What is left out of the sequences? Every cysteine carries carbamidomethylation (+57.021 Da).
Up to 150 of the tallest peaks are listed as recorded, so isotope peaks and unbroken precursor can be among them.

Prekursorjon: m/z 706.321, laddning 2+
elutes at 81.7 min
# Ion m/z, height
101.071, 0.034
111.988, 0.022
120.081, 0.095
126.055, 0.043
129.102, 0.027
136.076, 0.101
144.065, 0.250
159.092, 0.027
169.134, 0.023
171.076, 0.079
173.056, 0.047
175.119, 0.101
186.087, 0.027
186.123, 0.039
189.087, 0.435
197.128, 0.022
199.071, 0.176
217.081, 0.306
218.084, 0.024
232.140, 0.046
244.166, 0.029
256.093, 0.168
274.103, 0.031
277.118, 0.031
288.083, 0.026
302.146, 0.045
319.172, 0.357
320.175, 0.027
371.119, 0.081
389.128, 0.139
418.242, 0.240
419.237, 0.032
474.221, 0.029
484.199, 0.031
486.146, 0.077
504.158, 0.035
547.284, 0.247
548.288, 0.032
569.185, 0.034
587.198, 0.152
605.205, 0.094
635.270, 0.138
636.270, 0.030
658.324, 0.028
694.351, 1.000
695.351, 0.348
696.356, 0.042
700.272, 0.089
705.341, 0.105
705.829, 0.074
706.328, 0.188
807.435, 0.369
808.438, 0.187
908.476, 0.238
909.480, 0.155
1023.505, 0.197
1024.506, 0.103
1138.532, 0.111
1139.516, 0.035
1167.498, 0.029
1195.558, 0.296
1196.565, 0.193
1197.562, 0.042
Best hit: DTGDDTIFEVSGR (confidence 99%)
Modified residues: none
Intensity explained: 81%
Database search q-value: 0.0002
Residues the ladder does not order: D1-T2
Labelled peaks: 175.119: y_1 +R; 232.140: y_2 +G; 319.172: y_3 +S; 418.242: y_4 +V; 547.284: y_5 +E; 694.351: y_6 +F; 807.435: y_7 +I; 908.476: y_8 +T; 1023.505: y_9 +D; 1138.532: y_10 +D; 1195.558: y_11 +G; 217.081: b_2 +DT; 274.103: b_3 +G; 389.128: b_4 +D; 504.158: b_5 +D; 605.205: b_6 +T; 302.146: y_3-NH3; 199.071: b_2-H2O; 256.093: b_3-H2O; 371.119: b_4-H2O; 486.146: b_5-H2O; 587.198: b_6-H2O; 700.272: b_7-H2O; 189.087: a_2; 173.056: internal GD; 277.118: internal FE; 288.083: internal GDD; 120.081: F immonium; 218.084: b_2 isotope; 320.175: y_3 isotope; 548.288: y_5 isotope; 695.351: y_6 isotope; 696.356: y_6 2nd isotope; 808.438: y_7 isotope; 909.480: y_8 isotope; 1024.506: y_9 isotope; 1196.565: y_11 isotope; 1197.562: y_11 2nd isotope

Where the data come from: Enzyme: trypsin. Spectra were recorded on Q Exactive HF using HCD fragmentation.